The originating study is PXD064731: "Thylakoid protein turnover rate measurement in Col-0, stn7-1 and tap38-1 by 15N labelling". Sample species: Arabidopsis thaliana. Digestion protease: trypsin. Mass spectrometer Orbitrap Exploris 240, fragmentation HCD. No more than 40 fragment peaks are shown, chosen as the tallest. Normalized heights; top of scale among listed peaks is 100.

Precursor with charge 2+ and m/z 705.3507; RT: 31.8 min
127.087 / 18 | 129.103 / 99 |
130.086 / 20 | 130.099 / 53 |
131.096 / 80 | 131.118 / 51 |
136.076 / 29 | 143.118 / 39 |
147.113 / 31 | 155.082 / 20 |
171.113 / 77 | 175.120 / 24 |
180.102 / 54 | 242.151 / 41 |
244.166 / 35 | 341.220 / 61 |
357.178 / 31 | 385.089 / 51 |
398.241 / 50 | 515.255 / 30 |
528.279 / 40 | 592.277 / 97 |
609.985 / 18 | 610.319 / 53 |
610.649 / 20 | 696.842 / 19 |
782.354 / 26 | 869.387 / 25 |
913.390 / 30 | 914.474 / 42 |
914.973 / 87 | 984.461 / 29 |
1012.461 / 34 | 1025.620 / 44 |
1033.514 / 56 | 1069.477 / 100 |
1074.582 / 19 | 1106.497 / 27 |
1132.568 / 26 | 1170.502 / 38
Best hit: REGYEFMVGPPK
How sure: confident, 99%
Explained intensity: 33%
Bonds covered: 6 of 11
Neutral mass: 1408.687 Da
Stretches of unproven order: R1-F6
Assigned peaks: 129.103 = y_1-H2O, 130.086 = y_1-NH3, 136.076 = imm. Y, 147.113 = y_1, 244.166 = y_2, 341.220 = y_3, 398.241 = y_4, 696.842 = prec-NH3++, 782.354 = b_6, 913.390 = b_7, 984.461 = a_8, 1012.461 = b_8, 1069.477 = b_9